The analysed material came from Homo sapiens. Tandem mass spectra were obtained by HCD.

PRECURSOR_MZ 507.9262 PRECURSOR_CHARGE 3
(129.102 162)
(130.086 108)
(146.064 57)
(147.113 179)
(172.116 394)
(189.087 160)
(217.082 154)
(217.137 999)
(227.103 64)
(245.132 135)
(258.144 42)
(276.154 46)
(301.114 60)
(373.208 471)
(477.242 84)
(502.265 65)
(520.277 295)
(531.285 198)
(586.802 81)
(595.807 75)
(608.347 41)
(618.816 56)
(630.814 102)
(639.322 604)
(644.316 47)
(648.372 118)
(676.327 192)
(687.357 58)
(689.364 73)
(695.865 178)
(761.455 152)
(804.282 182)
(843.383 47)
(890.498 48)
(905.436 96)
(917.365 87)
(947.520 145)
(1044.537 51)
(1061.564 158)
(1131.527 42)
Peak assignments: a2 at 217.137, y11++ at 639.322, y3 at 373.208, y4 at 520.277, y9++ at 531.285, y1 at 147.113, y12++ at 695.865, y1-H2O at 129.102, int. SE-CO at 189.087, y9 at 1061.564, int. SE at 217.082, y6 at 761.455, y8 at 947.520, b2 at 245.132, y5 at 648.372, y1-NH3 at 130.086, y11-NH3++ at 630.814, y10-H2O++ at 586.802, y10++ at 595.807, y4-H2O at 502.265, int. PE at 227.103, int. ENG at 301.114, y12-NH3++ at 687.357, y9-NH3 at 1044.537, y7 at 890.498, y2 at 276.154, y2-H2O at 258.144
Proposed sequence: MLSENGELKFPEK [0.99]
Mods: none
Formula: C67H108N16O22S
Mass error: +1.5 ppm
Intensity explained: 78%
Bond coverage: 12 of 12
Protein: Ataxin-1 (ATXN1, P54253)
Location: 737-749
Observed mass: 1520.757 Da
Order taken from the database: none